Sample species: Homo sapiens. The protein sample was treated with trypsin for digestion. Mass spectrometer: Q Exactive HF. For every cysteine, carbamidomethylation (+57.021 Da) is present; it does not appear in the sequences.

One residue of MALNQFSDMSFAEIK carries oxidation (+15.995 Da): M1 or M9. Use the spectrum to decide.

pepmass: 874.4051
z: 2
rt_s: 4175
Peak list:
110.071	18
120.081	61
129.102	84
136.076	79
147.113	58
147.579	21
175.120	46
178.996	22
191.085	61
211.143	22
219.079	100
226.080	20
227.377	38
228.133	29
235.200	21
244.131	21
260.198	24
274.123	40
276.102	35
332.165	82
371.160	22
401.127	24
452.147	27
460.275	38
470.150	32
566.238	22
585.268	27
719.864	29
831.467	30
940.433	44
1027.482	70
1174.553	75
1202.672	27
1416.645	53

Checked against b2+ at 219.079, b3+ at 332.165 and y10+ at 1174.553: M1 fits, no fit for M9. Site assignment: M1 (M[Oxidation]ALNQFSDMSFAEIK).

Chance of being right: 99%
Interpreted peaks:
m/z 120.081: Imm-F
m/z 129.102: y1-H2O+
m/z 147.113: y1+
m/z 191.085: a2+
m/z 219.079: b2+
m/z 228.133: int. LN
m/z 260.198: y2+
m/z 332.165: b3+
m/z 460.275: y4+
m/z 940.433: y8+
m/z 1027.482: y9+
m/z 1174.553: y10+
m/z 1416.645: y12+